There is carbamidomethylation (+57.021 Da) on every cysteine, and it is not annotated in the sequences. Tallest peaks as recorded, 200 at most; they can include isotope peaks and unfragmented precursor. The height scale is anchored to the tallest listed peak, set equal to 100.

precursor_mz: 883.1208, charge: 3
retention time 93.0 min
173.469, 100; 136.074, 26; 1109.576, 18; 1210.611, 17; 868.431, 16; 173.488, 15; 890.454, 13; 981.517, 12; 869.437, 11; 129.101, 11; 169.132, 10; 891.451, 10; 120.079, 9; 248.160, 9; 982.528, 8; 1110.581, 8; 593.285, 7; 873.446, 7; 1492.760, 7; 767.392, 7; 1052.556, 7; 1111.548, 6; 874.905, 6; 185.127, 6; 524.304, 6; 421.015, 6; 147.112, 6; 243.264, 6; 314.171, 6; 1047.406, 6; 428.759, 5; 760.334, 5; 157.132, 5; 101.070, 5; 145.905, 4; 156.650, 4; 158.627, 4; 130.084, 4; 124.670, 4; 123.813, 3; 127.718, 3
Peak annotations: 129.101 = y1-H2O, 130.084 = y1-NH3, 136.074 = immonium Y, 147.112 = y1, 157.132 = a2, 185.127 = b2, 248.160 = y2, 314.171 = b3, 524.304 = y4, 767.392 = y6, 868.431 = y7, 869.437 = y7 iso1, 890.454 = b8, 891.451 = b8 iso1, 981.517 = y8, 982.528 = y8 iso1, 1052.556 = y9, 1109.576 = y10, 1110.581 = y10 iso1, 1210.611 = y11
Interpretation: LAELNSYVPVTSYTGALTNEYLTK (0.99)
Mods: none
Molecular formula: C120H187N27O40
Theoretical neutral mass: 2646.3429 Da
Precursor error: -0.9 ppm
Explained intensity: 48%
Bonds covered: 12 of 23
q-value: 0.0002
Protein match: E1 ubiquitin-activating enzyme (ROHU_023509, A0A498MPV8)
Protein positions: 135-158
Order not shown by the fragments: L1-A2, L4-V8, P9-Y13, N19-E20, Y21-L22

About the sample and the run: Species: Labeo rohita. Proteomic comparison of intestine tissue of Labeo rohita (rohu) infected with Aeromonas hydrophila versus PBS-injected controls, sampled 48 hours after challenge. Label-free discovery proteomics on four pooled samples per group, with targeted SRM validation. Conditions of this sample: material: intestine tissue; treatment: vehicle (PBS injection); time: 48 hours post infection. Proteolysis: trypsin. Spectra from Orbitrap Fusion, fragmentation method HCD.